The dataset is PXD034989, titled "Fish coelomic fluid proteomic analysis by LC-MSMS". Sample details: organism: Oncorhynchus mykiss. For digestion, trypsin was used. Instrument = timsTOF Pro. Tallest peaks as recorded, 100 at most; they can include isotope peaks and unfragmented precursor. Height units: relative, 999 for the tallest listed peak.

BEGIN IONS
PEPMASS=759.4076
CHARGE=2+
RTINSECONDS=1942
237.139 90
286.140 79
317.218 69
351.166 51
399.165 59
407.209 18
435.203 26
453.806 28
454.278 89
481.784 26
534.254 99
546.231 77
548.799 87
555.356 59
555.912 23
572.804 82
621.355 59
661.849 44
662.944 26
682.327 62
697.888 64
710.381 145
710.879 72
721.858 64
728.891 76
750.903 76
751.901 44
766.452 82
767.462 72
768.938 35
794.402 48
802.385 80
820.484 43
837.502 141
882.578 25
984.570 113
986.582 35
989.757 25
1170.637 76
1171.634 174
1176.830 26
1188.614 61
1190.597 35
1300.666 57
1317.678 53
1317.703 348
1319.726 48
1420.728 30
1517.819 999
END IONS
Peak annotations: 317.218 (y_3); 454.278 (y_4); 534.254 (b_5); 548.799 (y_10-NH3^2+); 750.903 (prec-NH3^2+); 766.452 (y_7); 767.462 (y_7 iso1); 820.484 (y_8-NH3); 837.502 (y_8); 984.570 (y_9); 1170.637 (y_11); 1300.666 (y_12-NH3); 1317.703 (y_12); 1517.819 (prec)
Proposed peptides:
  VTFGEFANVVHGLK - 0.99
Modifications: none; Elemental formula: C71H108N18O19; Monoisotopic mass: 1516.8038 Da; Error: -2.1 ppm; Cleavages seen: 7 of 13; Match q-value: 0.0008; Precursor neutral mass: 1516.801 Da